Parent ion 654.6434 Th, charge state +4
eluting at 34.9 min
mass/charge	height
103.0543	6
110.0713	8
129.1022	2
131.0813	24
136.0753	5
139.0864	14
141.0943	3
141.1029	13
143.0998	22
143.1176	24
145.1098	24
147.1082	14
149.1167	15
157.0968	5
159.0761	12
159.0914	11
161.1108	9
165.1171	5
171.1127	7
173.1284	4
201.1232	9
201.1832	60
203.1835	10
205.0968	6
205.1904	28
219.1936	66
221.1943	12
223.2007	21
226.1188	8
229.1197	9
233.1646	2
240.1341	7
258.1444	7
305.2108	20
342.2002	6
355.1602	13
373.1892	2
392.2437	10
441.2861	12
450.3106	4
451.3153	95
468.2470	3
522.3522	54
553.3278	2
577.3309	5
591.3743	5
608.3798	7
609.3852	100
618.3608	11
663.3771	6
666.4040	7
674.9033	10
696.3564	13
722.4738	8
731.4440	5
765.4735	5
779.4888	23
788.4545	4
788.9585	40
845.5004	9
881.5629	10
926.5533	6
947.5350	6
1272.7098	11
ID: [+304.2054]-SGK[+304.2054]PQELLDLFGISAK[+304.2054] (prob. 99%)
Modified residues: an iTRAQ 8-plex tag on the N-terminus, an iTRAQ 8-plex tag on K3 and an iTRAQ 8-plex tag on K16; Chemical formula: C98[13C]21H199N28[15N]3O33; Theoretical neutral mass: 2614.5462 Da; Intensity explained: 58%; Backbone bonds with an ion: 12 of 15; Species: Acanthochromis polyacanthus; Measured neutral mass: 2614.544 Da
Peak identities: 609.3852 y(3), 451.3153 y(1), 522.3522 y(2), 788.9585 b(9)(2+), 143.1176 internal GI-28, 131.0813 internal SA-28, 779.4888 y(5), 305.2108 cleaved tag, 696.3564 internal PQELLD, 355.1602 internal PQE, 441.2861 b(3)(2+), 159.0761 internal SA, 618.3608 b(6)(2+), 674.9033 b(7)(2+), 881.5629 b(3), 392.2437 b(1), 845.5004 b(10)(2+), 201.1232 internal IS, 229.1197 internal LD, 226.1188 internal PQ, 722.4738 y(4), 171.1127 internal GI, 258.1444 internal GIS, 240.1341 internal GIS-18, 342.2002 internal LLD, 926.5533 y(6), 205.0968 internal FG, 731.4440 b(8)(2+), 591.3743 y(3)-18, 173.1284 internal IS-28, 468.2470 internal PQEL

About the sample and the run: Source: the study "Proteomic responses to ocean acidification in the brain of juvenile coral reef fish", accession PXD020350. This one is from Acanthochromis polyacanthus. Digest: trypsin. Spectra were acquired on Q Exactive HF.